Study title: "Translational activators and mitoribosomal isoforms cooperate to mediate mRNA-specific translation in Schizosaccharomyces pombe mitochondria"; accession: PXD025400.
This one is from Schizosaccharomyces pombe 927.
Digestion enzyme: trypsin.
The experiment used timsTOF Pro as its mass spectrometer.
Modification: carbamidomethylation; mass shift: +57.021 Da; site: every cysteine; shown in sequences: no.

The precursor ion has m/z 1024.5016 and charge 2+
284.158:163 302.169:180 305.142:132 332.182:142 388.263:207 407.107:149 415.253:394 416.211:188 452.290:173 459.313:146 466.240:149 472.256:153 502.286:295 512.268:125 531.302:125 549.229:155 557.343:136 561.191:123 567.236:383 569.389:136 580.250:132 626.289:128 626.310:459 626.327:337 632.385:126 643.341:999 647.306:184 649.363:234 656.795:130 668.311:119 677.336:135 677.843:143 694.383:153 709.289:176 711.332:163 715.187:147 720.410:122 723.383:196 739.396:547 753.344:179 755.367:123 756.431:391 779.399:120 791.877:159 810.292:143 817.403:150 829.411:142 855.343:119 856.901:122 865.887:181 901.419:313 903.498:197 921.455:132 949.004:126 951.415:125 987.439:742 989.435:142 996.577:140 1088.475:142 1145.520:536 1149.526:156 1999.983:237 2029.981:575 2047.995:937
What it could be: {"STLLNNLFGTSFSVM(ox)DASK": "99%"}
Modifications: oxidation on M15; Formula: C89H142N22O31S; Error: -2.2 ppm; Matched intensity: 46%; Species: Schizosaccharomyces pombe; Order not shown by the fragments: S1-L3, S11-F12, S13-V14, M15-K19
Peak labels:
- 284.158: b3-H2O
- 302.169: b3
- 415.253: b4
- 512.268: b5-NH3
- 549.229: y5-H2O
- 567.236: y5
- 626.310: b6-NH3
- 643.341: b6
- 739.396: b7-NH3
- 753.344: y7
- 756.431: b7
- 903.498: b8
- 921.455: y17-H2O++
- 987.439: y9
- 1088.475: y10
- 1145.520: y11
- 2047.995: prec